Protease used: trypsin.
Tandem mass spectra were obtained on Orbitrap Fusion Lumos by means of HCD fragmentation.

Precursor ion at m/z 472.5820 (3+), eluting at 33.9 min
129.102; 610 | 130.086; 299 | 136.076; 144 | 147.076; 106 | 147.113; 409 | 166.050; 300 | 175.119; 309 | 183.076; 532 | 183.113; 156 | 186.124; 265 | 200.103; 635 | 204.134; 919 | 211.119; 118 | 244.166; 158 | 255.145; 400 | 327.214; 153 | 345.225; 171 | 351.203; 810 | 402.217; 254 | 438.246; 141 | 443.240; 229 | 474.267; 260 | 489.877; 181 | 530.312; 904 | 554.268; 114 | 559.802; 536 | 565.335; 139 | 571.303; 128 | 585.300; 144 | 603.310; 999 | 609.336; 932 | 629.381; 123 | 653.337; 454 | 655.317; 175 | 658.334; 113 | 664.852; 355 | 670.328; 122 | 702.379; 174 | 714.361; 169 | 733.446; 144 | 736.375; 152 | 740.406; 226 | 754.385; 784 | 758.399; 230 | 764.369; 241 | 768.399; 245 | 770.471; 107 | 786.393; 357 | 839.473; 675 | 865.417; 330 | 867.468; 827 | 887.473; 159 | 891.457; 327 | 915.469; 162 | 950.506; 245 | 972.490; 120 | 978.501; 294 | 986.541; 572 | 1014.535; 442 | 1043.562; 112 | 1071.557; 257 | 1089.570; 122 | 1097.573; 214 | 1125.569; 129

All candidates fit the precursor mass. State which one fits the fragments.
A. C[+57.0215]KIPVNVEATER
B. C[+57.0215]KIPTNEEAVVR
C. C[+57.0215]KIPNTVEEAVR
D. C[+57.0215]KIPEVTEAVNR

C[+57.0215]KIPNTVEEAVR, labeled C. Number of matched b and y ions: 3 for A, 5 for B, 7 for C and 3 for D.

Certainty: 0.99
Peak assignments: 175.119 [y1], 345.225 [y3], 474.267 [y4], 603.310 [y5], 702.379 [y6], 402.217 [b3], 714.361 [b6], 327.214 [y3-H2O], 585.300 [y5-H2O], 786.393 [y7-NH3]